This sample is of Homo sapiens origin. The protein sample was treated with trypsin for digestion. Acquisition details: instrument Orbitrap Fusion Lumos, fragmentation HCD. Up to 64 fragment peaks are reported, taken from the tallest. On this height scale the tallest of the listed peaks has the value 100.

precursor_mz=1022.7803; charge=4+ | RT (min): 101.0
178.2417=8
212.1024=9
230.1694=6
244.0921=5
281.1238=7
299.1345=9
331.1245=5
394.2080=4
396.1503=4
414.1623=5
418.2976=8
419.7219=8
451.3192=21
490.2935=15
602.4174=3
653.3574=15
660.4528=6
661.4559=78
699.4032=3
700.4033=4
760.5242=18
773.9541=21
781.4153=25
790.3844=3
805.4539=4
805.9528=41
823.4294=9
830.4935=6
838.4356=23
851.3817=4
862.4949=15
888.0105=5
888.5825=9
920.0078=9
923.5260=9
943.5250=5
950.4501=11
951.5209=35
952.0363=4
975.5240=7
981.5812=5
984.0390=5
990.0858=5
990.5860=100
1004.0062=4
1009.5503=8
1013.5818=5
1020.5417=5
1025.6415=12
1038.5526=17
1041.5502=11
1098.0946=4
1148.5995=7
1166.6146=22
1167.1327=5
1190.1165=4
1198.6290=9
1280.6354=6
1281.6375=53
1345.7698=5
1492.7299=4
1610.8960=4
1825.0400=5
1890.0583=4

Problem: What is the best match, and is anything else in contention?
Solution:
- (tmtpro)-GQYQGLSQDPNSLSNLDQDLPNNM(ox)IHQVPIK(tmtpro) [near certain]

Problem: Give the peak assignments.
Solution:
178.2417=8 [unknown]
212.1024=9 [internal-PN]
230.1694=6 [unknown]
244.0921=5 [internal-QD]
281.1238=7 [internal-PNS-H2O]
299.1345=9 [internal-PNS]
331.1245=5 [internal-SQD]
394.2080=4 [unknown]
396.1503=4 [unknown]
414.1623=5 [internal-DPNS]
418.2976=8 [unknown]
419.7219=8 [unknown]
451.3192=21 [y1]
490.2935=15 [b2]
602.4174=3 [unknown]
653.3574=15 [b3]
660.4528=6 [unknown]
661.4559=78 [y3]
699.4032=3 [unknown]
700.4033=4 [y9++]
760.5242=18 [y4]
773.9541=21 [y11-CH4SO++]
781.4153=25 [b4]
790.3844=3 [unknown]
805.4539=4 [unknown]
805.9528=41 [y11++]
823.4294=9 [unknown]
830.4935=6 [y12-CH4SO++]
838.4356=23 [b5]
851.3817=4 [unknown]
862.4949=15 [y12++]
888.0105=5 [y13-CH4SO++]
888.5825=9 [y5]
920.0078=9 [y13++]
923.5260=9 [a6]
943.5250=5 [unknown]
950.4501=11 [unknown]
951.5209=35 [b6]
952.0363=4 [y14-CH4SO++]
975.5240=7 [y14-NH3++]
981.5812=5 [unknown]
984.0390=5 [y14++]
990.0858=5 [unknown]
990.5860=100 [unknown]
1004.0062=4 [unknown]
1009.5503=8 [y15-CH4SO++]
1013.5818=5 [unknown]
1020.5417=5 [b7-H2O]
1025.6415=12 [y6]
1038.5526=17 [b7]
1041.5502=11 [y15++]
1098.0946=4 [y16++]
1148.5995=7 [b8-H2O]
1166.6146=22 [b8]
1167.1327=5 [unknown]
1190.1165=4 [y18-NH3++]
1198.6290=9 [y18++]
1280.6354=6 [unknown]
1281.6375=53 [b9]
1345.7698=5 [unknown]
1492.7299=4 [b11]
1610.8960=4 [y11]
1825.0400=5 [unknown]
1890.0583=4 [unknown]

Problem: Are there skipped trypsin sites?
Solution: No missed cleavages.